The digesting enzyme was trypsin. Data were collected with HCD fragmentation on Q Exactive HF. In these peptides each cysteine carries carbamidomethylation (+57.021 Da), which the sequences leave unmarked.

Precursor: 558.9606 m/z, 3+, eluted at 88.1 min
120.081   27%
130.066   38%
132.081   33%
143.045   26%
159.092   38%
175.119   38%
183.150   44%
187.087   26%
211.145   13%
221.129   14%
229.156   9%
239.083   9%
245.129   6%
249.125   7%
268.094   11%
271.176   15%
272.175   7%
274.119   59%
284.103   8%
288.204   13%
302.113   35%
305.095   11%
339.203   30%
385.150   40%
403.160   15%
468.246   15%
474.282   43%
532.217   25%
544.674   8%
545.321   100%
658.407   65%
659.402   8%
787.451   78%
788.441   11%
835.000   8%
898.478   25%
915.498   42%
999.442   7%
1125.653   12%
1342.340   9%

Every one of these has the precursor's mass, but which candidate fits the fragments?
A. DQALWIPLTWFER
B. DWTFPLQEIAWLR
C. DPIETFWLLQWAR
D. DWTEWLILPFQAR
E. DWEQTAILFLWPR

Selected: B, DWTFPLQEIAWLR. Looking at matched b and y ions, we get 1 for A, 10 for B, 1 for C, 3 for D and 3 for E.

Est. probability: 99%
Ions assigned:
ion	m/z
y1	175.119
y2	288.204
y3	474.282
y4	545.321
y5	658.407
y6	787.451
y7	915.498
y9	1125.653
b2	302.113
b3	403.160
y2-NH3	271.176
y7-NH3	898.478
b2-H2O	284.103
b3-H2O	385.150
b4-H2O	532.217
b8-H2O	999.442
a2	274.119
PL-CO internal	183.150
PL internal	211.145
TF-CO internal	221.129
FP internal	245.129
TF internal	249.125
PLQ internal	339.203
PLQE internal	468.246
imm F	120.081
imm W	159.092